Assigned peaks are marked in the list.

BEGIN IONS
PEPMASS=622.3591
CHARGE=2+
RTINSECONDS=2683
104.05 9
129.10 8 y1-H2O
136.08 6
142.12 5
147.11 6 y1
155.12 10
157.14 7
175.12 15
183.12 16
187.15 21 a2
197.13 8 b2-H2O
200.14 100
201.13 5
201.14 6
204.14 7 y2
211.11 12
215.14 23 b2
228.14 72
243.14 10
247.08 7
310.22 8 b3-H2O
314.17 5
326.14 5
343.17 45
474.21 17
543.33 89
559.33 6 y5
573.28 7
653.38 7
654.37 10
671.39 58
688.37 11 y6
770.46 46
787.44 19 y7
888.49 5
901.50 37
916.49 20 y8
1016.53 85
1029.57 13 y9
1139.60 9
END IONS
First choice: LTIEVENQIGK, 99%
PTMs: none
Elemental formula: C54H94N14O19
Precursor error: +17.4 ppm
Backbone bonds with an ion: 7 of 10
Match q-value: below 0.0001
Source protein: Cadmium-translocating P-type ATPase (cadA, A0ABS7V426)
Protein positions: 397-407
Protein's organism: Leuconostoc gelidum
Precursor neutral mass: 1242.704 Da
Probably mixed in: NLDMVQPSAIR (2+), giving 175.12 [y1], 228.14 [b2], 343.17 [b3], 474.21 [b4], 543.33 [y5], 573.28 [b5], 671.39 [y6], 770.46 [y7], 901.50 [y8], 1016.53 [y9]

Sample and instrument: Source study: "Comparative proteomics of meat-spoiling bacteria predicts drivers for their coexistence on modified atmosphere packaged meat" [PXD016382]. Sample conditions: material: bacterial cells; medium: meat simulation medium; time: exponential growth phase. Digestion was done with trypsin. For these measurements the instrument was Q Exactive HF-X and fragmentation was done by HCD.